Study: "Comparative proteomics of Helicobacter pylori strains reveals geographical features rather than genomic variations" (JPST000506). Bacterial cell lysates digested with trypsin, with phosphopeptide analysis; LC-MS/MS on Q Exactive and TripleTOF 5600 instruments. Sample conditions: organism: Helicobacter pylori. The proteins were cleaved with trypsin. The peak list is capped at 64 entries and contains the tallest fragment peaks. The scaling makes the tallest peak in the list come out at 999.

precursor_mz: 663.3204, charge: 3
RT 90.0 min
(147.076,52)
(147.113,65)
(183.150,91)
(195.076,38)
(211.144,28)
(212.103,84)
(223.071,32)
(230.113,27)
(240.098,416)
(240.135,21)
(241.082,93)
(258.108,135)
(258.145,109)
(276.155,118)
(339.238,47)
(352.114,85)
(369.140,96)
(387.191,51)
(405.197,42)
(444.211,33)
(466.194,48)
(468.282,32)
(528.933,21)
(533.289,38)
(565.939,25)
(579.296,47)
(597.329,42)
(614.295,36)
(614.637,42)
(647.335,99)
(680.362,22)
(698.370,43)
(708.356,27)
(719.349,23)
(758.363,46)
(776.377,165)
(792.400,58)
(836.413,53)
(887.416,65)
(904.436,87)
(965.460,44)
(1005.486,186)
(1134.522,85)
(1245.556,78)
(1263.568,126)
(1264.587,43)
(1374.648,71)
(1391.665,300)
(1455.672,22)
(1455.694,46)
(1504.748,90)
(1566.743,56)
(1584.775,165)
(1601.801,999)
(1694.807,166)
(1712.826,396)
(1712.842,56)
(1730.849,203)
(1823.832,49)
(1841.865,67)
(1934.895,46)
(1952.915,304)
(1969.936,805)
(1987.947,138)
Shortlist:
1. EQEPIKEETQENKEEK [high]
Chemical formula: C82H134N22O35; Calculated monoisotopic mass: 1986.9382 Da; Mass error: +0.6 ppm; Intensity explained: 65%; Bonds covered: 14 of 15; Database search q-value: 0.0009
Ion assignments:
(147.076,52) = unknown
(147.113,65) = y1
(183.150,91) = PI-28 internal
(195.076,38) = unknown
(211.144,28) = PI internal
(212.103,84) = unknown
(223.071,32) = unknown
(230.113,27) = a2
(240.098,416) = b2-18
(240.135,21) = unknown
(241.082,93) = b2-17
(258.108,135) = b2
(258.145,109) = y2-18
(276.155,118) = y2
(339.238,47) = PIK internal
(352.114,85) = unknown
(369.140,96) = b3-18
(387.191,51) = y3-18
(405.197,42) = y3
(444.211,33) = y7-17^2
(466.194,48) = b4-18
(468.282,32) = EPIK internal
(528.933,21) = unknown
(533.289,38) = y4
(565.939,25) = unknown
(579.296,47) = unknown
(597.329,42) = unknown
(614.295,36) = unknown
(614.637,42) = unknown
(647.335,99) = y5
(680.362,22) = unknown
(698.370,43) = PIKEET internal
(708.356,27) = b6-17
(719.349,23) = unknown
(758.363,46) = y6-18
(776.377,165) = y6
(792.400,58) = y13-18^2
(836.413,53) = b7-18
(887.416,65) = y7-17
(904.436,87) = y7
(965.460,44) = b8-18
(1005.486,186) = y8
(1134.522,85) = y9
(1245.556,78) = y10-18
(1263.568,126) = y10
(1264.587,43) = unknown
(1374.648,71) = y11-17
(1391.665,300) = y11
(1455.672,22) = b12
(1455.694,46) = unknown
(1504.748,90) = y12
(1566.743,56) = unknown
(1584.775,165) = y13-17
(1601.801,999) = y13
(1694.807,166) = unknown
(1712.826,396) = unknown
(1712.842,56) = unknown
(1730.849,203) = y14
(1823.832,49) = b15-18
(1841.865,67) = unknown
(1934.895,46) = unknown
(1952.915,304) = unknown
(1969.936,805) = unknown
(1987.947,138) = p